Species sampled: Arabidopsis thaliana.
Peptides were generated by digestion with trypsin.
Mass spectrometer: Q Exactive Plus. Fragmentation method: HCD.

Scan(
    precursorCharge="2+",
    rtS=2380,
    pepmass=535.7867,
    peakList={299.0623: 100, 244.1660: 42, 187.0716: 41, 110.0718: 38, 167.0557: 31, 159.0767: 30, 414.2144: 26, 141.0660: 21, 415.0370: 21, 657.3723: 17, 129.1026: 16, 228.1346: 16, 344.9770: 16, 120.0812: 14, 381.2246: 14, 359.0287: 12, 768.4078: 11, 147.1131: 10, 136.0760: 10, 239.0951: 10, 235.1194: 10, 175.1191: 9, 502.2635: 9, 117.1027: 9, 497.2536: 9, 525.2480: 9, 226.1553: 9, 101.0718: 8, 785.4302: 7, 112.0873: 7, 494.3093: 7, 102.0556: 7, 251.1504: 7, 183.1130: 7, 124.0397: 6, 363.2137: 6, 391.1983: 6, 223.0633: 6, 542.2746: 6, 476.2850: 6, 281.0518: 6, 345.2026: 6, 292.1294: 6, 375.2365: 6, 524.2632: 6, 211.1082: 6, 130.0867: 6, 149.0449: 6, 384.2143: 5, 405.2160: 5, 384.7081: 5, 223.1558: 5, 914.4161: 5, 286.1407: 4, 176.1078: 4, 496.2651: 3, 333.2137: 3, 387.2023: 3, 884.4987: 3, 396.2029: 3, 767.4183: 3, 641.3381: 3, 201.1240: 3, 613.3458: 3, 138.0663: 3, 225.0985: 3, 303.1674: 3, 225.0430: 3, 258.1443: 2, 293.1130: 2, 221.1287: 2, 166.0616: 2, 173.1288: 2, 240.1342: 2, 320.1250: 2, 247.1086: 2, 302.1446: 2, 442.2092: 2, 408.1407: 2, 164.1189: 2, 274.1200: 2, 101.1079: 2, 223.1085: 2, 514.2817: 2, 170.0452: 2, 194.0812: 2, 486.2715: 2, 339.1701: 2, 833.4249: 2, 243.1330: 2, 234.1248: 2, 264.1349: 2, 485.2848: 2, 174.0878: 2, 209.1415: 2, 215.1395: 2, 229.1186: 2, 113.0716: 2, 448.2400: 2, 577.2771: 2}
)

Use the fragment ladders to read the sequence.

The neutral mass calculated from the precursor m/z 535.7867 and charge 2+ is 1069.559 Da.

From the C-terminus, the y series, with water plus one proton (19.018) as its origin:
y1 147.1131: +128.0953 = K
y2 244.1660: +97.0529 = P
y3 381.2246: +137.0586 = H
y4 494.3093: +113.0847 = L/I
y5 657.3723: +163.0630 = Y
y6 785.4302: +128.0579 = Q
y7 884.4987: +99.0685 = V
From the final y ion to the full peptide (MH+): 186.07 = a gap that fits W, or A + D, or E + G (order open)

b-ion series, N-terminus onward, starting at 1.007 (a proton):
b(n) 187.0716: +186.0643 = a gap that fits W, or A + D, or E + G (order open)
b(n) 286.1407: +99.0691 = V

Putting the steps together: {186.0643}VQYLHPK. This is not a full sequence. Mass does not tell L from I, so L stands for either.

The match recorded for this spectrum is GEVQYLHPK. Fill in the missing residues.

The gap of 186.0643 is GE, calculated 186.064.
Whole peptide: calculated 1069.556 Da, measured 1069.559.

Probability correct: 0.99
Fragment assignments: 147.1131 -> y1 +K, 244.1660 -> y2 +P, 381.2246 -> y3 +H, 494.3093 -> y4 +L, 657.3723 -> y5 +Y, 785.4302 -> y6 +Q, 884.4987 -> y7 +V, 187.0716 -> b2 +GE, 286.1407 -> b3 +V, 129.1026 -> y1-H2O, 130.0867 -> y1-NH3, 226.1553 -> y2-H2O, 363.2137 -> y3-H2O, 768.4078 -> y6-NH3, 384.7081 -> y6-NH3^2, 159.0767 -> a2, 258.1443 -> a3, 391.1983 -> internal VQY, 405.2160 -> internal QYL, 414.2144 -> internal YLH, 542.2746 -> internal QYLH, 101.0718 -> imm Q, 101.1079 -> imm K, 102.0556 -> imm E, 110.0718 -> imm H, 136.0760 -> imm Y